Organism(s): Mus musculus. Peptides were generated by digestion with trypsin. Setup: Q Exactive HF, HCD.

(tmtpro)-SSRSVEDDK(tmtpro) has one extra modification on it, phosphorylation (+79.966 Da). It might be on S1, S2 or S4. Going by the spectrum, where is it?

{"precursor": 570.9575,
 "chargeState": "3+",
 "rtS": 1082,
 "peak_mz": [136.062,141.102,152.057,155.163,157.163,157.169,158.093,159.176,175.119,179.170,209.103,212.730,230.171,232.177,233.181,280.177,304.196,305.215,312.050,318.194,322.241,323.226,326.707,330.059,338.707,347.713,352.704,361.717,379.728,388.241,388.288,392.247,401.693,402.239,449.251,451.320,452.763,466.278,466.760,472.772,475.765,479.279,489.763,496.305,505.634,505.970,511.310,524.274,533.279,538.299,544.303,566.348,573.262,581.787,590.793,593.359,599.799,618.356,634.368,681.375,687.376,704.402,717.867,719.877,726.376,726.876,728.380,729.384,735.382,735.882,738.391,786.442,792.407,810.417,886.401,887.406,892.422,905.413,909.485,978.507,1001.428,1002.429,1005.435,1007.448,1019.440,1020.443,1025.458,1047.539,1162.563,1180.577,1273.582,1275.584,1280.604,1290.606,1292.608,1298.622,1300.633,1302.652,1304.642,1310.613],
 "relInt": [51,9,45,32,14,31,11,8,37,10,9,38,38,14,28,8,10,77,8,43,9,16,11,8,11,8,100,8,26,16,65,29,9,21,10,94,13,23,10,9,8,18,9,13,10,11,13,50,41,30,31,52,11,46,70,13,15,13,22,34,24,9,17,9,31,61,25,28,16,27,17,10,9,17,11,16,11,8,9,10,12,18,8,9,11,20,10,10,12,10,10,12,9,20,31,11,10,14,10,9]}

Supporting ion data: b3^2+ at 318.194 and b2 at 479.279. Fit: S4, not S2. The signal assigned to b3^2+ at 318.194, b1 at 392.247 and b2 at 479.279 is compatible with S4 and not with S1. The modification is assigned to S4: (tmtpro)-SSRS(ph)VEDDK(tmtpro).

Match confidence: 99%
Peak identities:
- y1, 451.320
- y2, 566.348
- y3, 681.375
- y4, 810.417
- y5, 909.485
- b1, 392.247
- b2, 479.279
- b3^2+, 318.194
- b4^2+, 401.693
- b7^2+, 573.262
- y4-H2O, 792.407
- y6-H3PO4, 978.507
- b3-NH3, 618.356
- b4-H3PO4, 704.402
- b4-H3PO4^2+, 352.704
- b5-H3PO4^2+, 402.239
- b6-H3PO4^2+, 466.760
- b7-H3PO4, 1047.539
- b7-H3PO4^2+, 524.274
- b8-H3PO4, 1162.563
- b8-H3PO4^2+, 581.787
- precursor-H3PO4^3+, 538.299
- whole tag, 305.215